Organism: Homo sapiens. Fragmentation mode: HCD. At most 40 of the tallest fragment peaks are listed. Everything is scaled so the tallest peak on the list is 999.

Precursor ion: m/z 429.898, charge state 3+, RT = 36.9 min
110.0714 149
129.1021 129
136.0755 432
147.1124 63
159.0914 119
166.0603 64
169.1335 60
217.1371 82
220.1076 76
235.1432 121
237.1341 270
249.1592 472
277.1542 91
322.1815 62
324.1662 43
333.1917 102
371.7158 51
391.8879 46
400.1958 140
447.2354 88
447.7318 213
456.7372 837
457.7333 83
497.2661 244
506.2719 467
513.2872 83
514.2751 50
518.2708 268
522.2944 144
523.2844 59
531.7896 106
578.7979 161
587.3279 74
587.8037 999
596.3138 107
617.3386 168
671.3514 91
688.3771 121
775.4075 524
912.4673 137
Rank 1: LYVHSAVANWK, secure, 99%
Chemical formula: C61H90N16O15 | Theoretical neutral mass: 1286.6772 Da | Intensity explained: 83% | Precursor neutral mass: 1286.672 Da
Peaks accounted for: 587.8037 y10^2+, 456.7372 y8^2+, 775.4075 y7, 249.1592 a2, 506.2719 y9^2+, 136.0755 imm. Y, 237.1341 int VH, 518.2708 y4, 497.2661 y9-H2O^2+, 447.7318 y8-H2O^2+, 617.3386 y5, 578.7979 y10-H2O^2+, 110.0714 imm. H, 400.1958 int YVH, 912.4673 y8, 129.1021 y1-H2O, 688.3771 y6, 159.0914 imm. W, 333.1917 y2, 277.1542 b2, 671.3514 b6, 447.2354 y3, 147.1124 y1, 324.1662 int VHS